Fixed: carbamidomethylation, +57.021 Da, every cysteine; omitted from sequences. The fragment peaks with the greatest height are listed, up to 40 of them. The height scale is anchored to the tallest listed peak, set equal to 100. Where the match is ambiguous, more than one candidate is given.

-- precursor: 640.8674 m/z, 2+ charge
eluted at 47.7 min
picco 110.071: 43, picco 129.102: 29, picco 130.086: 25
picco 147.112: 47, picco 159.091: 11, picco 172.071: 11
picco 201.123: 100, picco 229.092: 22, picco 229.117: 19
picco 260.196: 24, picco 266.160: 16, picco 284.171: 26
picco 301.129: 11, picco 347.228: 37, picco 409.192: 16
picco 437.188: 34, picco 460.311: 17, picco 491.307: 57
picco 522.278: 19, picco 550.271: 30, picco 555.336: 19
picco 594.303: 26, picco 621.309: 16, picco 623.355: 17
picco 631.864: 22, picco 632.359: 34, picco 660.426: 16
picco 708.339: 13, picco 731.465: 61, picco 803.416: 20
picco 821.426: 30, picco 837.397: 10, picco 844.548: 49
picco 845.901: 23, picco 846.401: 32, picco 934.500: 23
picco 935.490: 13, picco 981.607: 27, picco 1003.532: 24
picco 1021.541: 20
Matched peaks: 147.112 -> y1 +K; 260.196 -> y2 +L; 347.228 -> y3 +S; 460.311 -> y4 +L; 660.426 -> y6 +SI; 731.465 -> y7 +A; 844.548 -> y8 +L; 981.607 -> y9 +H; 491.307 -> y9++; 555.336 -> y11++ +GA; 172.071 -> b2 +GN; 229.092 -> b3 +G; 437.188 -> b5 +AH; 550.271 -> b6 +L; 621.309 -> b7 +A; 708.339 -> b8 +S; 821.426 -> b9 +I; 934.500 -> b10 +L; 1021.541 -> b11 +S; 129.102 -> y1-H2O; 130.086 -> y1-NH3; 803.416 -> b9-H2O; 1003.532 -> b11-H2O; 409.192 -> a5; 522.278 -> a6; 631.864 -> p-H2O++; 632.359 -> p-NH3++; 201.123 -> internal SI; 110.071 -> imm H
Sequence: GNGAHLASILSLK (secure, 99%)
Calculated monoisotopic mass: 1279.7248 Da
Precursor mass error: -3.6 ppm
Explained intensity: 81%
Bonds covered: 11 of 12
Protein: Regenerating islet-derived protein 4 (REG4, Q9BYZ8)
Residues the ladder does not order: G1-N2

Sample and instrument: The sample analysed here came from Homo sapiens. The peptide ions were fragmented by HCD.